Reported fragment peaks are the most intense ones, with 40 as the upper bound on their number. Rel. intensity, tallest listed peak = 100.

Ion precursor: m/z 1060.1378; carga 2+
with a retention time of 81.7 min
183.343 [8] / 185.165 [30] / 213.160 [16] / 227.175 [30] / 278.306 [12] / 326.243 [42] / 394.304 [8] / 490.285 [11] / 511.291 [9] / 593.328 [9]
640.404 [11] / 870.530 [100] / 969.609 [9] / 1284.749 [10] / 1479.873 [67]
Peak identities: 490.285 y4; 870.530 y8; 969.609 y9; 1479.873 y14; 227.175 b2; 326.243 b3; 640.404 b6; 185.165 int. LV-CO; 213.160 int. LV; 511.291 int. PVNSL
Peptide matches:
* ILVISNPVNSLVPIAVETLK (strong)
Mass error: -2.5 ppm; Cleavages seen: 6 of 19; Protein match: Malate dehydrogenase, peroxisomal (MDH3, P32419); Taxon: Saccharomyces cerevisiae

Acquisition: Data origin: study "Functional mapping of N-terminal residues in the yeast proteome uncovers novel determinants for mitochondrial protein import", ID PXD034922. The sample comes from Saccharomyces cerevisiae. Conditions of this sample: strain: BY4741; material: cells; genotype: ARD1-protein A tagged; treatment: bait Ard1p (NatA); extract: IgG affinity purification of translating ribosomes (sel-TRAP). The protein sample was treated with trypsin for digestion. Tandem mass spectra were obtained on Q Exactive by means of HCD fragmentation.